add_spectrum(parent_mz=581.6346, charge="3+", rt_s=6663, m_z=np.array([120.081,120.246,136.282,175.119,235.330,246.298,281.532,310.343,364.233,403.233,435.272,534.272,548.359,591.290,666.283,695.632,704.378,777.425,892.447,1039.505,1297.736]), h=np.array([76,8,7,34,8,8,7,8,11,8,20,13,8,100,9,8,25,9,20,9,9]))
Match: LLHALGGDDFLGMLN(+0.98)R
Conf.: 0.98
Alternative assignments: none found
Mods: deamidation on N15
Chemical formula: C77H123N21O23S
Mass error: -0.1 ppm
Source protein: Prenylcysteine oxidase 1 (PCYOX1, Q9UHG3)
Protein's organism: Homo sapiens
Measured neutral mass: 1741.882 Da
Order not shown by the fragments: L1-H3, G6-D8, L14-N15
Labelled peaks:
y_1: 175.119
y_3: 403.233
y_4: 534.272
y_5: 591.290
y_6: 704.378
b_3: 364.233
b_4: 435.272
b_5: 548.359
b_8: 777.425
b_9: 892.447
b_10: 1039.505
immonium F: 120.081

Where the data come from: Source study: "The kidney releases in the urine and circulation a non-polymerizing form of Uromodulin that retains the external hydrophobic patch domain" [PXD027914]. The sample derives from Homo sapiens. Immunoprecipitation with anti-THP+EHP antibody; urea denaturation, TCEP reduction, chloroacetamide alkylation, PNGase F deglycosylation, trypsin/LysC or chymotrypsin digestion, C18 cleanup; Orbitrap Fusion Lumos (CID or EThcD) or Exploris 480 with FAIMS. Experimental condition: material: urine; method: Orbitrap Exploris 480, FAIMS 3 compensation voltages, 180 min gradient. For digestion, trypsin was used. Frag. method: HCD.